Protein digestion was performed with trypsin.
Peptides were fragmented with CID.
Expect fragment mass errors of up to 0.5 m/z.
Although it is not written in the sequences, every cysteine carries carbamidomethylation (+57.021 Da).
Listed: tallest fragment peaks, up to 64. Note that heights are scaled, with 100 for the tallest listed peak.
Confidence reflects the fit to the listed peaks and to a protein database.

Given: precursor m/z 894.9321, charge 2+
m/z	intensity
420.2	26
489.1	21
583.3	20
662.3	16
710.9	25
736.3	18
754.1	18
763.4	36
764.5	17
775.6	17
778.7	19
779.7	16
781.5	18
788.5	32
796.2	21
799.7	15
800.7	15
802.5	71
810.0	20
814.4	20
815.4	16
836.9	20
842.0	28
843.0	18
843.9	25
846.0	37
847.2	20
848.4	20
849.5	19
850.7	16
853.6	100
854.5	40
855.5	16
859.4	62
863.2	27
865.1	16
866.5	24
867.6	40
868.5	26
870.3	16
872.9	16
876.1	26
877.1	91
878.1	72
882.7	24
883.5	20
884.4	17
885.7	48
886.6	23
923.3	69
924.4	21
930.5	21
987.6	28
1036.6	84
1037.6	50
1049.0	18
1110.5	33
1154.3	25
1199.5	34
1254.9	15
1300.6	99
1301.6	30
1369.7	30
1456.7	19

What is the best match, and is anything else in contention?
{"GQFGVTYLCTEISTGR": "firm"}

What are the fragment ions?
420.2 y4, 662.3 y6, 763.4 y7, 923.3 y8, 1036.6 y9, 1199.5 y10, 1300.6 y11, 1456.7 y13, 802.5 y14^2, 489.1 b5, 866.5 b8, 1369.7 b12, 736.3 b7-17, 1110.5 b10-17, 885.7 precursor-18^2, 764.5 y7 13C, 924.4 y8 13C, 1037.6 y9 13C, 1301.6 y11 13C

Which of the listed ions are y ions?
y4, y6, y7, y8, y9, y10, y11, y13 and y14.

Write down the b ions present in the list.
b5, b8 and b12.

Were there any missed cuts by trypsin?
None were missed.